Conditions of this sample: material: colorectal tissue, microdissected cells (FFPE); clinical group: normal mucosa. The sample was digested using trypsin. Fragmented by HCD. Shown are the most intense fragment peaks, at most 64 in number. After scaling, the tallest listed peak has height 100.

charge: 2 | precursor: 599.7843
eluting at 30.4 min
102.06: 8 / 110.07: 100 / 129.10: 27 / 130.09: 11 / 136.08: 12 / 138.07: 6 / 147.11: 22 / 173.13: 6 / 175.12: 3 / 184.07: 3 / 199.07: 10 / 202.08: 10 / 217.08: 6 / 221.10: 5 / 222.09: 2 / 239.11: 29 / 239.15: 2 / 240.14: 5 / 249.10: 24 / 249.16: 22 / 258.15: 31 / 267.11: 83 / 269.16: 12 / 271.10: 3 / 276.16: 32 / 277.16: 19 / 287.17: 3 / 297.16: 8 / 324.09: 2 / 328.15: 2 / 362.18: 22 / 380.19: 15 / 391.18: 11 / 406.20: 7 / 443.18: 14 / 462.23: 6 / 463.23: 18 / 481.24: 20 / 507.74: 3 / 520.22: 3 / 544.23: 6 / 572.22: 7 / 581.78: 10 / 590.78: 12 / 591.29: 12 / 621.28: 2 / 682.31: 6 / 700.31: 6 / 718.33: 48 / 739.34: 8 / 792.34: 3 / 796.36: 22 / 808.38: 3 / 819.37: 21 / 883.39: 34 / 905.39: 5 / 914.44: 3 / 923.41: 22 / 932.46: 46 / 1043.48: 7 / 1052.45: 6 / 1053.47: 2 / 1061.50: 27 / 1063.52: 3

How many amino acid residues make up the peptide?
The peptide has 10 residues.

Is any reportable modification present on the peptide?
No, nothing to report.

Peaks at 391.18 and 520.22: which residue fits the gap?
gap=129.04; residue=glutamate (E); residue mass=129.04

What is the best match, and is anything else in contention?
1. HELTPTEDEK - 0.99

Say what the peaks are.
147.11 [y1], 276.16 [y2], 391.18 [y3], 520.22 [y4], 621.28 [y5], 718.33 [y6], 819.37 [y7], 932.46 [y8], 1061.50 [y9], 267.11 [b2], 380.19 [b3], 481.24 [b4], 808.38 [b7], 923.41 [b8], 1052.45 [b9], 129.10 [y1-H2O], 130.09 [y1-NH3], 258.15 [y2-H2O], 700.31 [y6-H2O], 914.44 [y8-H2O], 1043.48 [y9-H2O], 249.10 [b2-H2O], 362.18 [b3-H2O], 463.23 [b4-H2O], 239.11 [a2], 590.78 [precursor-H2O^2], 328.15 [int. PTE], 443.18 [int. PTED], 572.22 [int. PTEDE], 102.06 [imm(E)], 110.07 [imm(H)], 591.29 [precursor-H2O^2+i]